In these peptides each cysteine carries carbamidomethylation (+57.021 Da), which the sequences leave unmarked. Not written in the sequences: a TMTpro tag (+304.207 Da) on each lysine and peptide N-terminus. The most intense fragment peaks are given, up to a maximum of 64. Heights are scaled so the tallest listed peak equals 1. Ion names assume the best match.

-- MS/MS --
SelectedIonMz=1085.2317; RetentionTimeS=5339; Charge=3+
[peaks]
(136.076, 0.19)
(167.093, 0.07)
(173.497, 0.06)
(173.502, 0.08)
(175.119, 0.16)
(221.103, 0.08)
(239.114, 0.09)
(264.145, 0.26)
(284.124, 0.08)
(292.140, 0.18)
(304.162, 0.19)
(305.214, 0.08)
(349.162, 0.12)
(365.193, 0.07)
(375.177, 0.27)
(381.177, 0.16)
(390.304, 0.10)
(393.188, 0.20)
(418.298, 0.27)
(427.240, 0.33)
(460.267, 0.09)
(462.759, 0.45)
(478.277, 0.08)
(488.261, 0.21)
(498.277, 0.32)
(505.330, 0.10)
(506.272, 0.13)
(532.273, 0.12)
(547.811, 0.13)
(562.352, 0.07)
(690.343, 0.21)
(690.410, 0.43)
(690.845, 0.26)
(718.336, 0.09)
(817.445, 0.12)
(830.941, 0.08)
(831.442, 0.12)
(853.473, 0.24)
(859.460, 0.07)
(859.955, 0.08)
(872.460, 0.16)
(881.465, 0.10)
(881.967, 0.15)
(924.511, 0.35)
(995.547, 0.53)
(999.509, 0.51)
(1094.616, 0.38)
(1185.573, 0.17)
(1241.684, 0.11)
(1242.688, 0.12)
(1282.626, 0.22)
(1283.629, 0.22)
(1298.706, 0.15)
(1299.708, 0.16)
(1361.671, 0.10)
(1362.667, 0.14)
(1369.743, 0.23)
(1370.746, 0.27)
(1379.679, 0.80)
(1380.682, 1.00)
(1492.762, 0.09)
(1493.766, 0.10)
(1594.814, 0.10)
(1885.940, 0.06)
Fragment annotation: imm Y (136.076), y_1 (175.119), HT-H2O internal (221.103), HT internal (239.114), PGE internal (284.124), PGH internal (292.140), y_2 (304.162), whole tag (305.214), PPGE internal (381.177), a_1 (390.304), PGHT internal (393.188), b_1 (418.298), b_2 (505.330), PGHTL internal (506.272), y_4 (532.273), b_3 (562.352), y_13++ (690.343), b_4 (690.410), y_13++ 13C (690.845), y_6 (718.336), b_14++ (830.941), b_14++ 13C (831.442), b_5 (853.473), b_15-H2O++ (872.460), b_15++ (881.465), b_15++ 13C (881.967), b_6 (924.511), b_7 (995.547), y_9 (999.509), b_8 (1094.616), y_11 (1185.573), b_9 (1241.684), b_9 13C (1242.688), y_12 (1282.626), y_12 13C (1283.629), b_10 (1298.706), b_10 13C (1299.708), y_13-H2O (1361.671), y_13-H2O 13C (1362.667), b_11 (1369.743), b_11 13C (1370.746), y_13 (1379.679), y_13 13C (1380.682), y_14 (1492.762), y_14 13C (1493.766)
Proposed sequence: LSGQYAAVFGAPGHTLPPGEPALGEVEER [high]
Formula: C140[13C]7H226N36[15N]2O45; Error: -0.2 ppm; Matched intensity: 76%; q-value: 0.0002

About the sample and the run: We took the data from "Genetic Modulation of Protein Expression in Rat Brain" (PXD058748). This sample is of Rattus norvegicus origin. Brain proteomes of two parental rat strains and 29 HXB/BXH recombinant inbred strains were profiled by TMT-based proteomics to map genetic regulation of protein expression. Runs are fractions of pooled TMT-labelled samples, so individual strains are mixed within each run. Sample conditions: material: whole brain. Proteins were proteolysed with trypsin. Measured on Orbitrap Fusion (HCD).